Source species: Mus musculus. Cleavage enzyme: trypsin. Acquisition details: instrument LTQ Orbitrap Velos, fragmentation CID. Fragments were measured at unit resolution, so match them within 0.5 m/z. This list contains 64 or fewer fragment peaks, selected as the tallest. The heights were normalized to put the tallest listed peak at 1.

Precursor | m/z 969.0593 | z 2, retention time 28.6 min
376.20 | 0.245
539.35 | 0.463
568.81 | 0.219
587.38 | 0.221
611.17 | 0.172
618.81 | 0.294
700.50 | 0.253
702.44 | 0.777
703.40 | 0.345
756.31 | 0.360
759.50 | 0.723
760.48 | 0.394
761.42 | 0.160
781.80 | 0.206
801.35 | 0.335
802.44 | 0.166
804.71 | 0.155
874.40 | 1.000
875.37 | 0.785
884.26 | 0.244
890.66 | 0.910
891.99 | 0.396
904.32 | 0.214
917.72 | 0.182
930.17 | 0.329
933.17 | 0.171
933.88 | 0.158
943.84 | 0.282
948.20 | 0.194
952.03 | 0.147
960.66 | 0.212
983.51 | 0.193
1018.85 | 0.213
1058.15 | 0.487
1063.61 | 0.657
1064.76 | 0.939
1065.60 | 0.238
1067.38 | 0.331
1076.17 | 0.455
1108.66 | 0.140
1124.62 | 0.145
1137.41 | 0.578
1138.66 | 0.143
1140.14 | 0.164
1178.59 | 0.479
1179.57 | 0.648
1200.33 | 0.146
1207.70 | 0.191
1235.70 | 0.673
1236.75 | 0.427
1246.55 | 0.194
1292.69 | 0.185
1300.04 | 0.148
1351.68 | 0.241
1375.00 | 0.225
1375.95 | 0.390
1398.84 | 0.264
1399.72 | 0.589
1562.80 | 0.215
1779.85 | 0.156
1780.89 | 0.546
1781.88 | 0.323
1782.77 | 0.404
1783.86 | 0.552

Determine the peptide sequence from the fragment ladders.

The 2+ precursor ion, m/z 969.0593, has neutral mass 1936.104 Da.

y ladder, read from the C-terminal end, beginning with water plus a proton (19.018):
y1 376.20: +357.18 = K(+229.16)
y2 539.35: +163.15 = Y
y3 702.44: +163.09 = Y
y4 801.35: +98.91 = V
y6 1063.61: +262.26 = possibly D + F, or D + M(+15.99), or M + M, or V + Y
y7 1178.59: +114.98 = D
Step from the final y ion to the whole peptide (MH+): 758.52 = a gap of unknown composition

The b series goes from the N-terminus, and its starting value is a proton (1.007):
b1 587.38: +586.37 = K(+229.16) with the terminal +229.16
b3 759.50: +172.12 = possibly A + T, or D + G
b4 874.40: +114.90 = D
b? 1235.70: +361.30 = a gap of unknown composition
b? 1398.84: +163.14 = Y
Spacing between the final b ion and MH+ minus water: 520.26 = possibly K(+229.16) + Y

From these steps alone: [+229.1629]-K[+229.1629](172.12 Da)D(262.26 Da)VYYK[+229.1629].

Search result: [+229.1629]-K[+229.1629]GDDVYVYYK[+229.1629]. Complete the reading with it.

Gap 172.12 -> GD (172.048)
Gap 262.26 -> VY (262.132)
The peptide's calculated mass is 1936.091 Da.

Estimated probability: 0.99
Fragment assignments:
mz,ion
376.20,y1
539.35,y2
568.81,b6²⁺
587.38,b1
702.44,y3
703.40,y3 iso1
759.50,b3
760.48,b3 iso1
801.35,y4
802.44,y4 iso1
874.40,b4
1063.61,y6
1108.66,a6
1178.59,y7
1207.70,a7
1235.70,b7
1236.75,b7 iso1
1398.84,b8